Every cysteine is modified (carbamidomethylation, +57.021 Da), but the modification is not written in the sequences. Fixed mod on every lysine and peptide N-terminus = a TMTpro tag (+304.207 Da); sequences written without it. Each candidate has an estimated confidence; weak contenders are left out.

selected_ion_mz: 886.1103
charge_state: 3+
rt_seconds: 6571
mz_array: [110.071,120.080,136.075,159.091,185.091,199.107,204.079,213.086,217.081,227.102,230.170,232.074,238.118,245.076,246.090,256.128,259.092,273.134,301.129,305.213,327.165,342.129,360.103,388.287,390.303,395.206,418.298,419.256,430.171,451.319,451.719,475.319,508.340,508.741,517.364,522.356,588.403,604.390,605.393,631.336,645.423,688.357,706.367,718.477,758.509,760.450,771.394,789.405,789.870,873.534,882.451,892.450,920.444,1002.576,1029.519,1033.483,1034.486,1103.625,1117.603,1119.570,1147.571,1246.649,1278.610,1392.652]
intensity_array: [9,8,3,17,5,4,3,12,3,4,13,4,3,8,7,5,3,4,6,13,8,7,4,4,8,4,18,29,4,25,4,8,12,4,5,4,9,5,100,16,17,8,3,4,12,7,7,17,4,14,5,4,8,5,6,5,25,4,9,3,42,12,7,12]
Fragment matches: y3 605.39 | b8 1147.57 | b1 419.26 | y1 451.32 | b7 1034.49 | b5 789.41 | immonium W 159.09 | b3 631.34 | cleaved tag 305.21 | b10 1392.65 | y2 508.34 | y8-H2O 1246.65 | internal PD 213.09 | b6 920.44 | b4 688.36 | b9 1278.61 | b5-H2O 771.39 | internal MN 246.09 | internal NW 301.13 | internal PD-CO 185.09 | a6 892.45 | internal NW-CO 273.13 | internal NWE 430.17 | y4 718.48 | internal CA 232.07 | internal CA-CO 204.08 | a8 1119.57
Sequence: NPDGTMNLMNWECAIPGK
Posterior probability: 0.99
Other contenders: nothing close
Theoretical neutral mass: 2655.3104 Da
Intensity explained: 62%
Bond coverage: 13 of 17
From protein: SUMO-conjugating enzyme UBC9 (Ube2i, P63280)
Species: Mus musculus
Observed mass: 2655.309 Da

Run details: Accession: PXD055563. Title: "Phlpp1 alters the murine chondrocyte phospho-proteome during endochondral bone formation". Taxon: Mus musculus. Sample details: material: chondrocytes; extract: total protein (unenriched); fraction: 09. The sample was digested using trypsin. These spectra were measured on Orbitrap Fusion Lumos.